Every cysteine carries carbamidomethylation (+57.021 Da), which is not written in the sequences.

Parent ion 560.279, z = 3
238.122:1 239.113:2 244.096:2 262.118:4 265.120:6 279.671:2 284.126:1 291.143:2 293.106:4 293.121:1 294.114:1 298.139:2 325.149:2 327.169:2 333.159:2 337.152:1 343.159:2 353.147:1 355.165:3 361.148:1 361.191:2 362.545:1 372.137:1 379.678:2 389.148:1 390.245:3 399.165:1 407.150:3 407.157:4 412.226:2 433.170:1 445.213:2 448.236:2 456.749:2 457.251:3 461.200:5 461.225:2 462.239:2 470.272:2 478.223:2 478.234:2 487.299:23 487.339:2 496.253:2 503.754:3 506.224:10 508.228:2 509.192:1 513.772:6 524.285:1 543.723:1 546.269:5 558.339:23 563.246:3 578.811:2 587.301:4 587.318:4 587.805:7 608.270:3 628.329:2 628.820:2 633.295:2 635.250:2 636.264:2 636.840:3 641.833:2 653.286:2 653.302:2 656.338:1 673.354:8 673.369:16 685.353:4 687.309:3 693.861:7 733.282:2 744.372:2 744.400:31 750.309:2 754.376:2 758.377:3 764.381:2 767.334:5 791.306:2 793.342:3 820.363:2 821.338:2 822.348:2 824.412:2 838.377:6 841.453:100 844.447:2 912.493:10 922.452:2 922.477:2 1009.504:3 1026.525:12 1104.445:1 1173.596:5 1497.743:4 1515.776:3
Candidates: {"YENVFNAPADAPSKR": "99%"}
PTMs: none; Formula: C74H111N21O24; Monoisotopic mass: 1677.8111 Da; Explained intensity: 72%; Bonds covered: 12 of 14; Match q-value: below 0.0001
Fragment annotation:
  262.118 internal FN
  265.120 a2
  279.671 y5^2
  284.126 internal PAD
  325.149 internal ENV-H2O
  333.159 internal FNA
  343.159 internal ENV
  389.148 b3-H2O
  390.245 y3
  407.157 b3
  412.226 y8-H2O^2
  448.236 y9-NH3^2
  456.749 y9^2
  470.272 y4-NH3
  487.299 y4
  506.224 b4
  513.772 y10^2
  558.339 y5
  587.301 y11^2
  628.329 y12-NH3^2
  636.264 b5-NH3
  636.840 y12^2
  653.286 b5
  656.338 y6-NH3
  673.369 y6
  685.353 y13-NH3^2
  693.861 y13^2
  744.400 y7
  750.309 b6-NH3
  758.377 y14^2
  767.334 b6
  820.363 b7-H2O
  821.338 b7-NH3
  824.412 y8-NH3
  838.377 b7
  841.453 y8
  912.493 y9
  1009.504 y10-NH3
  1026.525 y10
  1104.445 b10-NH3
  1173.596 y11
  1497.743 y14-H2O
  1515.776 y14

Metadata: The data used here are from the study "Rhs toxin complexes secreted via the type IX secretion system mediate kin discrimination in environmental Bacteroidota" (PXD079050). Organism(s): Chryseobacterium nematophagum. Sample details: material: culture supernatant (secreted proteins); genotype: wild type; time: overnight culture; extract: TCA precipitation. Digestion was done with trypsin. The mass spectrometer was timsTOF HT.